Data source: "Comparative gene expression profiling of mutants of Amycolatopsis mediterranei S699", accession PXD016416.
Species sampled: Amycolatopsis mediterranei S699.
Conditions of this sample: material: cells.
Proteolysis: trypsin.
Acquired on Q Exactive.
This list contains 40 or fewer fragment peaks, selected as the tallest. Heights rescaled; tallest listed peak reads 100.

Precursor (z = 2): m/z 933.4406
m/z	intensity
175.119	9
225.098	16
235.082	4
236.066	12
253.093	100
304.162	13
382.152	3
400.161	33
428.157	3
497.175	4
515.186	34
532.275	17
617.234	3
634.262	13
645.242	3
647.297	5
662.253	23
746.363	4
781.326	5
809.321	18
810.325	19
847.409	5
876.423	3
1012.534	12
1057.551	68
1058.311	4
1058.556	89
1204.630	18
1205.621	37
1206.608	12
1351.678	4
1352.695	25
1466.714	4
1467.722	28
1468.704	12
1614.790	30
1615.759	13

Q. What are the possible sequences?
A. DHFDFFPLTVDVEER
Estimated probability: 99%

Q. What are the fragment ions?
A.
253.093,b2
1058.556,y9 13C
1057.551,y9
515.186,b4
400.161,b3
662.253,b5
1204.630,y10
809.321,b6
532.275,y4
225.098,a2
634.262,a5
304.162,y2
175.119,y1
781.326,a6
847.409,y7
647.297,y5
497.175,b4-H2O
235.082,b2-H2O
746.363,y6
1351.678,y11
1466.714,y12
382.152,b3-H2O